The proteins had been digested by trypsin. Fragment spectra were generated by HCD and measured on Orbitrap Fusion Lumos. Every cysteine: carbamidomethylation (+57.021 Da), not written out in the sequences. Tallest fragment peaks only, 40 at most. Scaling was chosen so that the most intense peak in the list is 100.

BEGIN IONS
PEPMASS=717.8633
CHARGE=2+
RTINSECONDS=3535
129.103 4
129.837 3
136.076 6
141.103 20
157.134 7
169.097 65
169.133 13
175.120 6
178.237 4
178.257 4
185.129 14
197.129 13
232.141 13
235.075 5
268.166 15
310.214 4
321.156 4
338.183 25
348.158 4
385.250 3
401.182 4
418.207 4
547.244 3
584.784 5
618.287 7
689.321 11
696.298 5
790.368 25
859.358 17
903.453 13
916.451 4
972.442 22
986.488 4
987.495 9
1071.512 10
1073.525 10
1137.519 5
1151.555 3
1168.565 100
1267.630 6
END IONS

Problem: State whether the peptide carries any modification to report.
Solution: Yes. Modification list: oxidation on M5.

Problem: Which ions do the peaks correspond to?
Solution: 157.13 -> a2; 175.12 -> y1; 185.13 -> b2; 232.14 -> y2; 348.16 -> int. LSM[Oxidation]; 385.25 -> b4; 401.18 -> y4-NH3; 418.21 -> y4; 547.24 -> y5; 618.29 -> y6; 689.32 -> y7; 790.37 -> y8; 903.45 -> y9; 986.49 -> y10-CH4SO; 1073.53 -> y11-CH4SO; 1137.52 -> y11

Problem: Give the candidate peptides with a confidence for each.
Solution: IALSM[Oxidation]ITAAEADGR
Estimated probability: 90%

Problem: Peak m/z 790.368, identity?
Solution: That peak, m/z 790.368, is y8: the last 8 residues (TAAEADGR), charge 1+.

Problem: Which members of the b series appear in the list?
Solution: b2 and b4.

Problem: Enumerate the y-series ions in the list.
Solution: y1, y2, y4, y5, y6, y7, y8, y9 and y11.